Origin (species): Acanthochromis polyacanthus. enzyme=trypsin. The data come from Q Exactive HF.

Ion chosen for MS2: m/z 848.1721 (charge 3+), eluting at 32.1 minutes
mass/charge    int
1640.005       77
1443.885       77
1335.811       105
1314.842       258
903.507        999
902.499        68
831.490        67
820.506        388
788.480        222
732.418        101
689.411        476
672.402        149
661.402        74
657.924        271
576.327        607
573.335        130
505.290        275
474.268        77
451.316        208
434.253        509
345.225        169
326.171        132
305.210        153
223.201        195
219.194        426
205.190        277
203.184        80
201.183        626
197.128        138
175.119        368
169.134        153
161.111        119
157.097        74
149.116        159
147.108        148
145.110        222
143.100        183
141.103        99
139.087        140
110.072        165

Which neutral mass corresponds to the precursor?
In daltons, 2541.494, from (m/z − 1.00728) × 3.

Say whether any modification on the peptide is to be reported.
Yes, report an iTRAQ 8-plex tag on the N-terminus and an iTRAQ 8-plex tag on K12.

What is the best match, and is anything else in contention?
  (+304.21)-EAAIVDPVEPIK(+304.21)VVEAVR (near certain, 99%)

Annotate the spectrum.
* 169.13 = internal PV-CO
* 175.12 = y1
* 197.13 = internal PV
* 305.21 = whole tag
* 326.17 = internal PVE
* 345.23 = y3
* 434.25 = b1
* 474.27 = y4
* 505.29 = b2
* 573.34 = y5
* 576.33 = b3
* 657.92 = y9 2+
* 672.40 = y6
* 689.41 = b4
* 788.48 = b5
* 820.51 = y12 2+
* 903.51 = b6
* 1314.84 = y9
* 1443.89 = y10
* 1640.01 = y12

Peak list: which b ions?
b1, b2, b3, b4, b5 and b6.